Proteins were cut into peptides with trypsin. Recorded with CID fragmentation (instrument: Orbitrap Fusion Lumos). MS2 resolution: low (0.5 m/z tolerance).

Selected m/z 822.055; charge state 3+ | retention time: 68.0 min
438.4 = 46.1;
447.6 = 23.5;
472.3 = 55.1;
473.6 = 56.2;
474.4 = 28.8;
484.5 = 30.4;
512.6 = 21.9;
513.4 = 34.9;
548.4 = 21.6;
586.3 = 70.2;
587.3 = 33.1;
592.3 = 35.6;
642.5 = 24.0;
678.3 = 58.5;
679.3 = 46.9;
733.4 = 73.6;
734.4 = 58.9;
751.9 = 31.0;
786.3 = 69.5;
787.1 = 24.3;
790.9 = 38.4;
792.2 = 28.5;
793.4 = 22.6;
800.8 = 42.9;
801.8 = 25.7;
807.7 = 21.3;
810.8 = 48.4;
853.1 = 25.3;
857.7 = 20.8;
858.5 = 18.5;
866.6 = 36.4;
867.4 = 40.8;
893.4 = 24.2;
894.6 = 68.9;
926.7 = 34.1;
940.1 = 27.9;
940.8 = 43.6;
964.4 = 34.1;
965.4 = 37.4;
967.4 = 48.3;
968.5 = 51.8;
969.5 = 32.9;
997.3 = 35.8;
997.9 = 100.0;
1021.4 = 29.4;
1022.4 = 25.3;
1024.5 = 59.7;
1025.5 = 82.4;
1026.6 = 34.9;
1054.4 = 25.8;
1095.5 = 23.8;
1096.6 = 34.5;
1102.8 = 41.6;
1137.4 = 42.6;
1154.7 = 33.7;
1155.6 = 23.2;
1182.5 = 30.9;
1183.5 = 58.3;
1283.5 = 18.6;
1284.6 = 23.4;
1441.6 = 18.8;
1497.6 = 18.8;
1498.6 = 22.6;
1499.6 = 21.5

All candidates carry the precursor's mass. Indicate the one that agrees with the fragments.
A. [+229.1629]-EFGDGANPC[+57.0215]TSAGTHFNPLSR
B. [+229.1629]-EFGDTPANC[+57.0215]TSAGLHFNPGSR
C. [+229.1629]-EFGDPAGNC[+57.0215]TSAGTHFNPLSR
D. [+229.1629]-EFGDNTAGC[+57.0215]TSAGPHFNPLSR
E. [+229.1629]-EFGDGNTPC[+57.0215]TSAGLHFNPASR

Choice D, [+229.1629]-EFGDNTAGC[+57.0215]TSAGPHFNPLSR. The b and y ions that match come to 8 for A, 4 for B, 8 for C, 23 for D and 2 for E.

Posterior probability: 99%
Peak identities:
| m/z | ion |
|---|---|
| 733.4 | y6 |
| 586.3 | y5 |
| 786.3 | y15^2 |
| 1024.5 | y9 |
| 678.3 | b4 |
| 472.3 | y4 |
| 967.4 | y8 |
| 866.6 | b15^2 |
| 997.3 | b17^2 |
| 592.3 | y11^2 |
| 964.4 | b7 |
| 587.3 | y5 M+1 |
| 1182.5 | y11 |
| 484.5 | y8^2 |
| 1021.4 | b8 |
| 792.2 | b5 |
| 940.1 | b16^2 |
| 893.4 | b6 |
| 642.5 | y12^2 |
| 1095.5 | y10 |
| 548.4 | y10^2 |
| 1497.6 | b13 |
| 1283.5 | y12 |